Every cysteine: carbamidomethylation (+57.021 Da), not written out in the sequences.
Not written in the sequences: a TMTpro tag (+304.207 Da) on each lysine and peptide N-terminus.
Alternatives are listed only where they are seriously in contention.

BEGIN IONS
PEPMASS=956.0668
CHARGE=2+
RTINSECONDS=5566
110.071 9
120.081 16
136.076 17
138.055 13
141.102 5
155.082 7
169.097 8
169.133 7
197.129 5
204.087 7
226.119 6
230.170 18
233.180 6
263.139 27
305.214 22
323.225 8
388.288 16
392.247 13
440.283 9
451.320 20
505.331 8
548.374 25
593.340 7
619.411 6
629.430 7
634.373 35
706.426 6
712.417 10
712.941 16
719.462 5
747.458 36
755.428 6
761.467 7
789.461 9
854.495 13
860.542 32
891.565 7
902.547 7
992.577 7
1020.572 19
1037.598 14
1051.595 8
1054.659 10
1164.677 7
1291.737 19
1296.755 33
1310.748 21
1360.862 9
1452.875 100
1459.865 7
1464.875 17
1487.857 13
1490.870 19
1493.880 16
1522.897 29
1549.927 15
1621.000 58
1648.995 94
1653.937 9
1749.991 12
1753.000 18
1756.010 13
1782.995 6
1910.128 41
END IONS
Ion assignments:
y2 +PF 263.139
y5 +KPV 891.565
y6 +C 1051.595
y7 +L 1164.677
b1 +S 392.247
b2 +L 505.331
b3 +E 634.373
b4 +I 747.458
b5 +L 860.542
b6 +C 1020.572
b7 +K 1452.875
b8 +P 1549.927
b9 +V 1648.995
a4 719.462
a6 992.577
a9 1621.000
int(KPV) 629.430
int(LCK) 706.426
int(CKPV) 789.461
immonium F 120.081
cleaved tag 305.214
Potential peptides:
  SLEILCKPVPF: 0.99
Molecular formula: C77[13C]14H149N15[15N]4O22S; Monoisotopic mass: 1910.1196 Da; Explained intensity: 48%; Bond coverage: 9 of 10; From protein: Large ribosomal subunit protein uL15m (Mrpl15, A6JFJ5); Protein positions: 182-192; Organism: Rattus norvegicus; Measured neutral mass: 1910.119 Da; Cleavage: one end was not made by the enzyme; Stretches of unproven order: P10-F11

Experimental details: This one is from Rattus norvegicus. Sample conditions: material: hippocampus; time: young adult (8 weeks old at start); tmt mix: ethanol gavage and water gavage rats; fraction: 16. The protease here was trypsin. The experiment used Q Exactive HF as its mass spectrometer.